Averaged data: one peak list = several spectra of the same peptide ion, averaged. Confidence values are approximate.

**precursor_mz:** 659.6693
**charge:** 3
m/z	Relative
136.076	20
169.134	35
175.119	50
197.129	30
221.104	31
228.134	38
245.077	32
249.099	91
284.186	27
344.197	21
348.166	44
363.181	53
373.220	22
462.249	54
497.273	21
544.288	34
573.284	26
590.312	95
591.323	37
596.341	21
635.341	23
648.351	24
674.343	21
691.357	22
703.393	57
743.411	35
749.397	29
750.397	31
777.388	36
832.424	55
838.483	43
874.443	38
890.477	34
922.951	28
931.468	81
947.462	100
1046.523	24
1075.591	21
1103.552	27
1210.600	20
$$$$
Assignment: VPK[Carbamidomethyl]DVFMGVDELQVGMR
Chance of being right: 60%
Runners-up: VPKD[Carbamidomethyl]VFMGVDELQVGMR (confidence 35%); [Carbamidomethyl]-VPKDVFMGVDELQVGMR (confidence 5%)
The peaks do not settle the modification site.
Matched peaks for the first candidate: 175.12 y1, 363.18 y3, 462.25 y4, 590.31 y5, 703.39 y6, 832.42 y7, 947.46 y8, 1046.52 y9, 1103.55 y10, 197.13 b2, 497.27 b4, 596.34 b5, 743.41 b6, 874.44 b7, 931.47 b8, 573.28 b10²⁺, 169.13 a2, 228.13 QV internal, 245.08 DE internal, 591.32 y5 isotope

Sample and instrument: The sample was sourced from Escherichia coli. Fragmented using HCD.